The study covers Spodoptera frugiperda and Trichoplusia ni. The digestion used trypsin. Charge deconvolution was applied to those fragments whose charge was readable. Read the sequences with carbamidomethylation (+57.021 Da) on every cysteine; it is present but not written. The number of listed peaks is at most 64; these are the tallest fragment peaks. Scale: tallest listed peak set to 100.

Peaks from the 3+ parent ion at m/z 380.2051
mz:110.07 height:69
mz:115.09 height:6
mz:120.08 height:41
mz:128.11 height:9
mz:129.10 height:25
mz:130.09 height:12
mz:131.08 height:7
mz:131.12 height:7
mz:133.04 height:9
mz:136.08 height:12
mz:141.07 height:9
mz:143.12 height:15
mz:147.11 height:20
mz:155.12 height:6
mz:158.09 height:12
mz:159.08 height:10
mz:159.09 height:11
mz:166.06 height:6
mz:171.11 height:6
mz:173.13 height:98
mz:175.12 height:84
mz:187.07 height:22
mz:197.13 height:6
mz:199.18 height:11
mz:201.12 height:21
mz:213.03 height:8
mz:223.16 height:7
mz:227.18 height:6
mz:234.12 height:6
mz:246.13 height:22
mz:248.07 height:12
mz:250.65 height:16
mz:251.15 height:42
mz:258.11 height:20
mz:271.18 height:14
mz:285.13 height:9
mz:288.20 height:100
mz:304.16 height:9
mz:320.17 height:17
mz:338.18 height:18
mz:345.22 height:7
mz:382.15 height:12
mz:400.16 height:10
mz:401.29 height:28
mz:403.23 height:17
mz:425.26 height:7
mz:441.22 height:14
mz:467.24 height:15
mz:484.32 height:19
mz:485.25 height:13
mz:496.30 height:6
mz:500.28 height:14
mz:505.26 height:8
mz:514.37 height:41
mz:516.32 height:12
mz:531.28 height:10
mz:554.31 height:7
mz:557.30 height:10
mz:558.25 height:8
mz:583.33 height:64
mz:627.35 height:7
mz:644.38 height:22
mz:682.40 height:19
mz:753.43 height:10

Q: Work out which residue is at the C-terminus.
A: R (arginine).

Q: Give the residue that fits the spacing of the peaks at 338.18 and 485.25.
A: The separation is 147.07, consistent with phenylalanine (F) at residue mass 147.07.

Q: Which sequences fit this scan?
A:
1) LHSFPGPDIR: 99%

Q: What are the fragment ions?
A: 288.20 -> y2 | 175.12 -> y1 | 110.07 -> immonium H | 251.15 -> b2 | 120.08 -> immonium F | 338.18 -> b3 | 403.23 -> y3 | 250.65 -> y4 2+ | 467.24 -> b4-H2O | 271.18 -> y2-NH3 | 500.28 -> y4 | 485.25 -> b4 | 158.09 -> y1-NH3 | 223.16 -> a2 | 234.12 -> b4-H2O 2+

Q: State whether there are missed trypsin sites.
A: No missed sites.

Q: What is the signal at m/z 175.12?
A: The ion y1 gives the peak at m/z 175.12; it corresponds to the last residue (R), charge 1+.